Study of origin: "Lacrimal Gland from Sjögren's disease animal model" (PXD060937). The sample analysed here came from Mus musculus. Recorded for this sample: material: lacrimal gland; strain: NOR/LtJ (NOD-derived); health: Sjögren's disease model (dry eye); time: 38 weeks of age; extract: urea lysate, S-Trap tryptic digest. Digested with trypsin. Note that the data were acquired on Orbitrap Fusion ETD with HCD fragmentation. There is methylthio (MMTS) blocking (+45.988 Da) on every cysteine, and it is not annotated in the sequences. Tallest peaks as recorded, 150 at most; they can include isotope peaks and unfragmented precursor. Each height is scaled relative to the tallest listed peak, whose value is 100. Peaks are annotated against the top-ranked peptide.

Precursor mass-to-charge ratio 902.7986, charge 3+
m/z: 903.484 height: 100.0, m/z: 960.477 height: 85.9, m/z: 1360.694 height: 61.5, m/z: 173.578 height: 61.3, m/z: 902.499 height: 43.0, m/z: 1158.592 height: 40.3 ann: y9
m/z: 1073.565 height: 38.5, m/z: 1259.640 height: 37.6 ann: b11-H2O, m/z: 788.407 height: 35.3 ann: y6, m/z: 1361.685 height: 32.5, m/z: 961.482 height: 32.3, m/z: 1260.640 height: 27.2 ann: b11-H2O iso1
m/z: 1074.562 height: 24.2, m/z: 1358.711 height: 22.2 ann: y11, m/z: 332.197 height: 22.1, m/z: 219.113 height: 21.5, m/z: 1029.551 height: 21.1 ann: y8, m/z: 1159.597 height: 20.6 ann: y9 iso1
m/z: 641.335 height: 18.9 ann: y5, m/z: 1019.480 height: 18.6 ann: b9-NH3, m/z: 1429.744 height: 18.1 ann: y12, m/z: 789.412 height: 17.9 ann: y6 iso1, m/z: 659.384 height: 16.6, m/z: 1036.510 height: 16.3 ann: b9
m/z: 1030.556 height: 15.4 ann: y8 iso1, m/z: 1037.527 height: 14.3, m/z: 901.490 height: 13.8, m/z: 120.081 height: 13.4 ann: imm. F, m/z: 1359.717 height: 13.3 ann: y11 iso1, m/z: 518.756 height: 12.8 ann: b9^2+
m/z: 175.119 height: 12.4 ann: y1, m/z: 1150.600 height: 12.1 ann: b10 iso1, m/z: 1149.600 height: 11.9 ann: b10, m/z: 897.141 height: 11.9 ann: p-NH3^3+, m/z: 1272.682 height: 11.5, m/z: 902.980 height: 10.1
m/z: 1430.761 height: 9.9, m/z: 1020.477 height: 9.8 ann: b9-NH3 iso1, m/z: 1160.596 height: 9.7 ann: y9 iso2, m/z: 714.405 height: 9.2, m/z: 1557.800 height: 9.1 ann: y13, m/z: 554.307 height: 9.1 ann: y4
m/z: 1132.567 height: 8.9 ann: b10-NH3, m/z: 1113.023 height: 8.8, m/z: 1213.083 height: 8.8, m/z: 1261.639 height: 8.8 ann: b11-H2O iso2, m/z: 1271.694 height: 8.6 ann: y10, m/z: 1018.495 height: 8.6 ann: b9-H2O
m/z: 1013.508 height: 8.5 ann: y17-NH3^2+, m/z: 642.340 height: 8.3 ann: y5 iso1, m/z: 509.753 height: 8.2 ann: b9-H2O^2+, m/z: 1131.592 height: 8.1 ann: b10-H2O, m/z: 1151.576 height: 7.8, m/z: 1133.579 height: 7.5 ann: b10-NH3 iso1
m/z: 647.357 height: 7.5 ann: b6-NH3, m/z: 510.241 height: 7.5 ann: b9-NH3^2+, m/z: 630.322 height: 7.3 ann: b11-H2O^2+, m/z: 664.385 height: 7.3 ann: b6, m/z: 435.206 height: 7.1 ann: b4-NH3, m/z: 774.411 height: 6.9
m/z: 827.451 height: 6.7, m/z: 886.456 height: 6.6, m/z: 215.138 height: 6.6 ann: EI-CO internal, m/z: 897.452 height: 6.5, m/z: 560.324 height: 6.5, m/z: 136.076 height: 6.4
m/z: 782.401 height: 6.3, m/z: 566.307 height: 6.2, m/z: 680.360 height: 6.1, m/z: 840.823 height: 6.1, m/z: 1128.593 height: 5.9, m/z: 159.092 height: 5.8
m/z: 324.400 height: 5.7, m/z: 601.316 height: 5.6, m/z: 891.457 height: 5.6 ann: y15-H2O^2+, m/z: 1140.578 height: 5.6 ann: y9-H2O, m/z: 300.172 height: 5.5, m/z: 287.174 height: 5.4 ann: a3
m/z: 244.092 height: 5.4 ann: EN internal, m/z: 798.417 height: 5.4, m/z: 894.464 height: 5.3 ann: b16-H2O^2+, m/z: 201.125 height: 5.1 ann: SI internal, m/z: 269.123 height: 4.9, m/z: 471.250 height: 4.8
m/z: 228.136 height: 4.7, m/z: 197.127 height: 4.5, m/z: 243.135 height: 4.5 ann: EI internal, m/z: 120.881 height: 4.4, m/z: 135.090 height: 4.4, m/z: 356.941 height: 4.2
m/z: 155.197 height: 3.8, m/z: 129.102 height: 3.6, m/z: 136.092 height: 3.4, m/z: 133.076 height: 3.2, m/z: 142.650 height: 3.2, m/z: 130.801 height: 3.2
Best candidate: QSVHLVENEIQASIEQIFSHLER (high, 99%)
Modified residues: none; Calculated mass: 2705.3773 Da; Matched intensity: 43%; Cleavages seen: 12 of 22; Protein: Golgi SNAP receptor complex member 2 (Gosr2, O35166); Residues: 28-50; Taxon: Mus musculus; Precursor neutral mass: 2705.374 Da; Residues whose order the peaks leave open: Q1-V6, E7-E9, Q16-I17, H20-E22